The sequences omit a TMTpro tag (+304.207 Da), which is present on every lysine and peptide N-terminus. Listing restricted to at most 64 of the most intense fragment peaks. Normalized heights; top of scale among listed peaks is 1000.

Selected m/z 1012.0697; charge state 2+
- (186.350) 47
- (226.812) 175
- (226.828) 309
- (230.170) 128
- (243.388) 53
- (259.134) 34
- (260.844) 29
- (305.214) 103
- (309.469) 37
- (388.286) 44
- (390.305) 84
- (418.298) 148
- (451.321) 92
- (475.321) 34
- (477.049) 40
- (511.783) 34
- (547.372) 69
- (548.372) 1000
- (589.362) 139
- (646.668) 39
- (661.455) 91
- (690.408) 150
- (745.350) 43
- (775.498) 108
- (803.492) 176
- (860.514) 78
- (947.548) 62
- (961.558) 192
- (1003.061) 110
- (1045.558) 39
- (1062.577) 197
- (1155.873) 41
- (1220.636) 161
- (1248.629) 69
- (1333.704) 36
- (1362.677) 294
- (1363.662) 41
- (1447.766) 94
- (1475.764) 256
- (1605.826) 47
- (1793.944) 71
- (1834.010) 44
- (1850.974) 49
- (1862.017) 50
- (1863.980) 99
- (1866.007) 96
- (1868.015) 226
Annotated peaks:
451.321	y1 +K
548.372	y2 +P
661.455	y3 +L
775.498	y4 +N
961.558	y6 +GE
1220.636	y9 +GSD
1605.826	y13
418.298	b1 +L
475.321	b2 +G
589.362	b3 +N
690.408	b4 +T
803.492	b5 +L
860.514	b6 +G
947.548	b7 +S
1062.577	b8 +D
1248.629	b10 +GE
1362.677	b11 +N
1475.764	b12 +L
390.305	a1
1447.766	a12
1003.061	parent-H2O 2+
305.214	intact tag
Matches:
#1 LGNTLGSDGENLPK, firm
Mods: only the fixed ones
Monoisotopic mass: 2022.1243 Da
Mass error: +0.3 ppm
Explained intensity: 66%
Bond coverage: 12 of 13
Order taken from the database: G9-E10

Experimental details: Digestion protease: trypsin. The data come from Orbitrap Fusion Lumos.